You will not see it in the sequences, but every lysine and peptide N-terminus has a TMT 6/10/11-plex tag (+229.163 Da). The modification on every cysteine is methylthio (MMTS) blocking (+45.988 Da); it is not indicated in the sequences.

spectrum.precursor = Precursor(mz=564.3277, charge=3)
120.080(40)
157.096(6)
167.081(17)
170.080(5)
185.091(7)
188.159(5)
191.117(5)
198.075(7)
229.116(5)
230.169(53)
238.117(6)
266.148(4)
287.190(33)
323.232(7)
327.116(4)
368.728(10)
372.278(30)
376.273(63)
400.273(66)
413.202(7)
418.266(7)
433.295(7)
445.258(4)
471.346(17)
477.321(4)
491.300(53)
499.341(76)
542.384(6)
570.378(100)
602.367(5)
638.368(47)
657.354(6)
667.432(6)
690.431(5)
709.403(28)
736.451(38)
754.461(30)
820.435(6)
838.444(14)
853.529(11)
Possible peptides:
1. GIVAPSVEAFDK: very high
Calculated monoisotopic mass: 1689.9707 Da; Precursor error: -5.6 ppm; Matched intensity: 89%; Cleavages seen: 11 of 11; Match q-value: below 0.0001; Neutral mass: 1689.961 Da; Order not shown by the fragments: none
Fragment matches:
  120.080 immonium F
  157.096 int(PS-CO)
  167.081 int(PS-H2O)
  185.091 int(PS)
  229.116 int(VE)
  230.169 tag ion
  287.190 b1
  372.278 a2
  376.273 y1
  400.273 b2
  413.202 int(PSVE)
  471.346 a3
  491.300 y2
  499.341 b3
  542.384 a4
  570.378 b4
  638.368 y3
  667.432 b5
  709.403 y4
  736.451 b6-H2O
  754.461 b6
  820.435 y5-H2O
  838.444 y5
  853.529 b7

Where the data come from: Species in the dataset: Mus musculus and Rattus norvegicus. Digestion protease: trypsin. Instrument | Q Exactive HF.